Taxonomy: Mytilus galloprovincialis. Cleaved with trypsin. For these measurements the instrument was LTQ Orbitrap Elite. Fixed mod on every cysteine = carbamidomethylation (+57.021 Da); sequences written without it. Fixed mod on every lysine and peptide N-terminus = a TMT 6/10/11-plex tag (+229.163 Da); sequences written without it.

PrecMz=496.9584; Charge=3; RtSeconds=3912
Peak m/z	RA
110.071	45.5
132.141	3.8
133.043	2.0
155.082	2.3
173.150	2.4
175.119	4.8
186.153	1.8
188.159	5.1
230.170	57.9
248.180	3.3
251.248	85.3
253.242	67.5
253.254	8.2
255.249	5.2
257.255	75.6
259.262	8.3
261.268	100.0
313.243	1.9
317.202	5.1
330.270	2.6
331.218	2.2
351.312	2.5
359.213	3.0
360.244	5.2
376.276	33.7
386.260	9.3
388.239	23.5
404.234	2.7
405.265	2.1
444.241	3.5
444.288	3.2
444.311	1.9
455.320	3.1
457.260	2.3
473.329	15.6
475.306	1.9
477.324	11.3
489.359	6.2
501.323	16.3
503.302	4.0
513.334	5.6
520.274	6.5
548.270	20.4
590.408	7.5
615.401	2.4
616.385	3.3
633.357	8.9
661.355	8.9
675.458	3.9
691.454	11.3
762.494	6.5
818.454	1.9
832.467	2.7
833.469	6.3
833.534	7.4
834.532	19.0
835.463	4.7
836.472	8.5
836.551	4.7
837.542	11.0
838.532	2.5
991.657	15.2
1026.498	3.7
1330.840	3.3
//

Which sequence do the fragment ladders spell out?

The precursor is at m/z 496.9584, its charge is 3+, and its neutral mass is 1487.853 Da.

y series, C-terminal residue first, counted from water plus a proton (19.018):
y1 376.276: +357.258 = K(+229.16)
y2 477.324: +101.048 = T
y3 590.408: +113.084 = L/I
y4 691.454: +101.046 = T
Intact peptide (MH+) less the final y ion: 797.41 = an unresolved gap

b ladder from the N-terminus, baseline proton = 1.007:
b2 388.239: +387.232 = possibly A + S, or G + T, after taking off the terminal +229.16
b3 548.270: +160.031 = C(+57.02)
b4 661.355: +113.085 = L/I

The complement of y 691.454 lies 137.06 from b 661.355: H

The steps fix <387.232>CLHTLTK, where a mass stands for residues that they leave open. Any L could be I.

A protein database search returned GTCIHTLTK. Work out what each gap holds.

- [TMT6plex]-GT: calculated 387.232, observed 387.232
The peptide's calculated mass is 1487.854 Da.

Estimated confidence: near certain
Peaks accounted for:
376.276,y1
477.324,y2
590.408,y3
691.454,y4
388.239,b2
548.270,b3
661.355,b4
360.244,a2
520.274,a3
633.357,a4
110.071,Imm-H
133.043,Imm-C(cam)
230.170,tag ion